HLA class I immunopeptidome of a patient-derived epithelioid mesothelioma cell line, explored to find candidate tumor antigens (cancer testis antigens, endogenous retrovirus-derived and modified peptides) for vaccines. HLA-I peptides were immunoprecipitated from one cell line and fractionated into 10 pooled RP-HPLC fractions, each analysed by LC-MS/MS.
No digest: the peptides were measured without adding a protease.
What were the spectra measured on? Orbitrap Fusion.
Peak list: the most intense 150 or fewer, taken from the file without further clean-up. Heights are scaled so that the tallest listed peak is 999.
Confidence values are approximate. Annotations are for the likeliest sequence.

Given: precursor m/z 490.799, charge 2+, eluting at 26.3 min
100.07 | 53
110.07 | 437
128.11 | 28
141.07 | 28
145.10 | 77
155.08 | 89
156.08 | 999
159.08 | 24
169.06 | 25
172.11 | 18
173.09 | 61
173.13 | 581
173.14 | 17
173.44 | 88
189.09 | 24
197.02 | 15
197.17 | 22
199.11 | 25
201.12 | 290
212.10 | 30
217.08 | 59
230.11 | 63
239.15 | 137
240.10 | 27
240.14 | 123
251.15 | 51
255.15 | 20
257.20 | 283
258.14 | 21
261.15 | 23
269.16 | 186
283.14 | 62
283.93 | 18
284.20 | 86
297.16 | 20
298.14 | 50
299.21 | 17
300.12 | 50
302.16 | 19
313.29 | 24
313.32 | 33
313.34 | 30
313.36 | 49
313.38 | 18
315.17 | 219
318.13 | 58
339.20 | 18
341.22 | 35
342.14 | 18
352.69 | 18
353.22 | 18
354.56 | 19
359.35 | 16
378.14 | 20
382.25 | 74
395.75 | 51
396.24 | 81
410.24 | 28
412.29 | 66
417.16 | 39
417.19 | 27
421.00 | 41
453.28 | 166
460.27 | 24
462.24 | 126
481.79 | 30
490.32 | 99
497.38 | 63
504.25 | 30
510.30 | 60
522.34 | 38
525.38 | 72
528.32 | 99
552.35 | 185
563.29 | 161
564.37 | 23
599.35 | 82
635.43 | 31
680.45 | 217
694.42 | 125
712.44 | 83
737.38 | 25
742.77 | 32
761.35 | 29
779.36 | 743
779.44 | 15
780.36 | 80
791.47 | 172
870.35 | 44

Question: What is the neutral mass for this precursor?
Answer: The value is 979.583 Da, the product of (m/z − 1.00728) and 2.

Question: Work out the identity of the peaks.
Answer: 156.08: y1, 269.16: y2, 382.25: y3, 453.28: y4, 552.35: y5, 680.45: y6, 173.09: b2, 528.32: b5, 599.35: b6, 712.44: b7, 251.15: y2-H2O, 791.47: y7-NH3, 396.24: y7-NH3^2, 155.08: b2-H2O, 283.14: b3-H2O, 510.30: b5-H2O, 694.42: b7-H2O, 145.10: a2, 481.79: precursor-H2O^2, 212.10: internal-TQ-H2O, 230.11: internal-TQ, 284.20: internal-VAL, 299.21: internal-KVA, 412.29: internal-KVAL, 110.07: imm(H)

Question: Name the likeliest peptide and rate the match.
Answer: ATQKVALLH
Probability correct: 0.99

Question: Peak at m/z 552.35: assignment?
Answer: The signal at m/z 552.35 is annotated y5: the last 5 residues (VALLH), charge 1+.

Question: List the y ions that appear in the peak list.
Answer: y1, y2, y3, y4, y5 and y6.

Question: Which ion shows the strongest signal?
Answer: Peak at m/z 156.08, assigned y1: the last residue (H), charge 1+.